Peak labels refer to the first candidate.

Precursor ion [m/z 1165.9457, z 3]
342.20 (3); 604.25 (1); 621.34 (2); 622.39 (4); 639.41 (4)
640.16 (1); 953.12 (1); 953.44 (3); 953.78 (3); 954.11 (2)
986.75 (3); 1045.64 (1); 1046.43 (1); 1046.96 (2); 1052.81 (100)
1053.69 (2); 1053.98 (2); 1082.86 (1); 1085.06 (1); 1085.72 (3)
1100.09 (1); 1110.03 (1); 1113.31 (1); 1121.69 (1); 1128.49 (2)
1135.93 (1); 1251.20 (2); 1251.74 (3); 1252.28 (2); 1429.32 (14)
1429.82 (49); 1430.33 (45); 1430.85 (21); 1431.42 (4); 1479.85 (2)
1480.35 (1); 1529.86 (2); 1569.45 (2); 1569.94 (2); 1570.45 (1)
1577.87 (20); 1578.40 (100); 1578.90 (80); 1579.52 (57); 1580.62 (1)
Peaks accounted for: [(1251.20, "y23 2+"), (1429.32, "y27 2+"), (1577.87, "y30 2+"), (342.20, "b4"), (639.41, "b7"), (621.34, "b7-H2O"), (622.39, "b7-NH3"), (953.78, "b20-H2O 2+")]
Best hit: NAGVPTVPGSDGLLQSTEEAVRVANEIGFPVMIK
Match confidence: possible, 60%
Lower-ranked matches: anything else, possible, 40%
Neutral mass: 3494.815 Da

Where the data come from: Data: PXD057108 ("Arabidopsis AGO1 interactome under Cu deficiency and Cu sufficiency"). The sample was obtained from Arabidopsis thaliana. The study searches for proteins interacting with ARGONAUTE 1 (AGO1) in Arabidopsis seedlings grown under copper deficiency or copper sufficiency. Twin-Strep-tagged AGO1 complexes from independent transgenic lines were affinity purified and identified by tandem MS, with a TST-GFP line as a control for nonspecific binding. Recorded for this sample: strain: Col-0; material: seedlings; time: 12 days growth; extract: Strep-Tactin affinity purification of TST-AGO1 complexes. Proteins were subjected to digestion with trypsin. Instrument: Orbitrap Fusion, CID. Fragment tolerance: 0.5 m/z.